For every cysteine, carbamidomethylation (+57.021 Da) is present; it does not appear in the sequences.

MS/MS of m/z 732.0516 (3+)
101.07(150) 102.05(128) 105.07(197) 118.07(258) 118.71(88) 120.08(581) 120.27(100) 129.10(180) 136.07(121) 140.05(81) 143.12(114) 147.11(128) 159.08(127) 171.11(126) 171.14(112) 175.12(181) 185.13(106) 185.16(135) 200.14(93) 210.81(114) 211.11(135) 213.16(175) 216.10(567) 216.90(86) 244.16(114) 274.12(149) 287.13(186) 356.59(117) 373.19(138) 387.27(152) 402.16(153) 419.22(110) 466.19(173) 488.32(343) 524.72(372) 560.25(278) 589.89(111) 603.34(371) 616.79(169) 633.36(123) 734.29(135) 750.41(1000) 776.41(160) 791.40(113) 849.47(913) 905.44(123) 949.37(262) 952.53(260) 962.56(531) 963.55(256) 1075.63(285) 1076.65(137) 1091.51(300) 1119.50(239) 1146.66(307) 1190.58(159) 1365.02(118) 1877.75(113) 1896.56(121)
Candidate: SQASSDSASQVALLVFDTVLR - 99%
Mods: none | Calculated mass: 2193.1277 Da | Error: +2.4 ppm | Matched intensity: 55% | Order taken from the database: S1-Q2, S4-A8, S9-Q10, V19-L20
Peak assignments:
  101.07 imm. Q
  120.08 imm. F
  143.12 VA-28 internal
  159.08 AS internal
  171.11 VA internal
  175.12 y(1)
  185.13 AL internal
  185.16 LV-28 internal
  213.16 LV internal
  216.10 b(2)
  287.13 b(3)
  387.27 y(3)
  488.32 y(4)
  603.34 y(5)
  734.29 b(8)
  750.41 y(6)
  849.47 y(7)
  949.37 b(10)
  962.56 y(8)
  1075.63 y(9)
  1119.50 b(12)
  1146.66 y(10)

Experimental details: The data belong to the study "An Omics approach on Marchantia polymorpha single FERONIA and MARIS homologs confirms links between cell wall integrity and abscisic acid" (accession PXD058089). organism=Marchantia polymorpha. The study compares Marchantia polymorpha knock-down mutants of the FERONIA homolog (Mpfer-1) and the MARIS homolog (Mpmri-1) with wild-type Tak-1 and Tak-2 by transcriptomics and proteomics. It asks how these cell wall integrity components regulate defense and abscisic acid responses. The sample: run type: fraction series; material: thallus with rhizoids; pooled conditions: Tak-1, Tak-2, Mpfer-1, Mpmri-1; extract: strong cation exchange fractionation; fraction: SCX fraction 8. The proteins were cleaved with trypsin. Mass spectrometer Q Exactive Plus, fragmentation HCD.